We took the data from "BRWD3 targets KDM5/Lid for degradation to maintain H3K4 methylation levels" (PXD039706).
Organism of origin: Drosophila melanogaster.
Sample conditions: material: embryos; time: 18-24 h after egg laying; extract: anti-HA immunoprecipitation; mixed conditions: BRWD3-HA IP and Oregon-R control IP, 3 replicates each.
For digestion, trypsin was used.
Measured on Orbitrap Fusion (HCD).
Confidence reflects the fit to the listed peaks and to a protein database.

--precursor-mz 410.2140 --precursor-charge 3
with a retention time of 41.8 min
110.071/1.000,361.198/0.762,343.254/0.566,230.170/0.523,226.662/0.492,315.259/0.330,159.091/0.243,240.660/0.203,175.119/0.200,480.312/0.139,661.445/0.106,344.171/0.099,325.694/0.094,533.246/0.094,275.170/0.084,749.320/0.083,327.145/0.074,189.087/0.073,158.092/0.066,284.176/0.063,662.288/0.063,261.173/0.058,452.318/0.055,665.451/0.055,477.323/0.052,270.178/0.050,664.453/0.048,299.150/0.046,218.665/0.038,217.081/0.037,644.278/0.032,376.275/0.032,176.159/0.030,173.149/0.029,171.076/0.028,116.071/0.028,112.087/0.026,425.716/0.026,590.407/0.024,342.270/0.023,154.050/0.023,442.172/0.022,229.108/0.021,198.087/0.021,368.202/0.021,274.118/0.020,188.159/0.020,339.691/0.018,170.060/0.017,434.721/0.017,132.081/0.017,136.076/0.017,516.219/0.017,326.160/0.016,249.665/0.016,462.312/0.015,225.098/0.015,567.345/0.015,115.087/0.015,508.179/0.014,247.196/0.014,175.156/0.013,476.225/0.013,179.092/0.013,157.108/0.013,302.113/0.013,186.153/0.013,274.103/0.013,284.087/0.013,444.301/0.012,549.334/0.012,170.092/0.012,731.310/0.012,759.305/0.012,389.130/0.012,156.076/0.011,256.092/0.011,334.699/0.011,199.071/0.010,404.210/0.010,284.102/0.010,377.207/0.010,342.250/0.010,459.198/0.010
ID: [TMT6plex]-IHSEGDWR
Match probability: 99%
Alternative assignments: none
Modifications: a TMT 6/10/11-plex tag on the N-terminus
Formula: C51[13C]4H82N15[15N]O16
Calculated monoisotopic mass: 1227.6199 Da
Mass error: +0.2 ppm
Matched intensity: 75%
Bonds covered: 7 of 7
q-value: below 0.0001
Source protein: BRWD3 (BRWD3, Q9VC96)
Position in protein: 1370-1377
Protein's organism: Drosophila melanogaster
Measured neutral mass: 1227.620 Da
Matched peaks:
Imm-H	110.071
Imm-R-NH3	112.087
y1-H2O	157.108
y1-NH3	158.092
Imm-W	159.091
y1	175.119
SE-CO internal	189.087
SE-H2O internal	199.071
SE internal	217.081
HS internal	225.098
intact tag	230.170
b2++	240.660
SEG-H2O internal	256.092
SEG internal	274.103
DW-CO internal	274.118
b3-H2O++	275.170
b3++	284.176
DW internal	302.113
a1	315.259
b4-H2O++	339.691
b1	343.254
y2-NH3	344.171
y2	361.198
b5-H2O++	368.202
b5++	377.207
SEGD internal	389.130
precursor-H2O+++	404.210
b6-H2O++	425.716
b6++	434.721
a2	452.318
y3-NH3	459.198
y3	476.225
b2	480.312
y4-NH3	516.219
y4	533.246
b3-H2O	549.334
b3	567.345
y5-H2O	644.278
y5	662.288
y6-H2O	731.310
y6	749.320